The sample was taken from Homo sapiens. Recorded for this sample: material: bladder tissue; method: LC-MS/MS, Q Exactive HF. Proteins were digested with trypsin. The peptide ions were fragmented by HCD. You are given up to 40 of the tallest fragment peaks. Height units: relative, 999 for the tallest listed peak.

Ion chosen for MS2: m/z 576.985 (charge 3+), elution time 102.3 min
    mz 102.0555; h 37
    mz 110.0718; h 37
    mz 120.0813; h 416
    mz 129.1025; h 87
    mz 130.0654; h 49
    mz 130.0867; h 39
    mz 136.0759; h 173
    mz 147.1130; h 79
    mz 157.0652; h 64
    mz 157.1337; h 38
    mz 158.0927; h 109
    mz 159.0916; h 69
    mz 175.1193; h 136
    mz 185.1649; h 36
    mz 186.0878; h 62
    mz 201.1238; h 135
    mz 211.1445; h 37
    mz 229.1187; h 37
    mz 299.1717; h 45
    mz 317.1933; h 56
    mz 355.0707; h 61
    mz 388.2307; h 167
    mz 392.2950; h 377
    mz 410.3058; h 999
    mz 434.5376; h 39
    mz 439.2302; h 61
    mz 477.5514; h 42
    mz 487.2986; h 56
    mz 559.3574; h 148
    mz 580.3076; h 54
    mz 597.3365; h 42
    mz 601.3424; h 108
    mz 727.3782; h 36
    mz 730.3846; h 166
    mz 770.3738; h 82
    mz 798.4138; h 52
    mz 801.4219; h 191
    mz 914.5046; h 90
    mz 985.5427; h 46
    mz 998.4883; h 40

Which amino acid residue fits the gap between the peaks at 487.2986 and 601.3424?
The step is 114.0438; asparagine (N) has residue mass 114.0429 and matches it.

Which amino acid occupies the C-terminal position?
R, arginine.

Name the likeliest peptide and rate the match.
NAGGLLAFALAENVAAAR (confidence 99%)

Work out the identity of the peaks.
175.1193: y1
317.1933: y3
388.2307: y4
487.2986: y5
601.3424: y6
730.3846: y7
801.4219: y8
914.5046: y9
985.5427: y10
186.0878: b2
597.3365: b7
580.3076: b7-NH3
727.3782: b8-NH3
798.4138: b9-NH3
158.0927: a2
299.1717: int. AGGL
102.0555: Imm-E
120.0813: Imm-F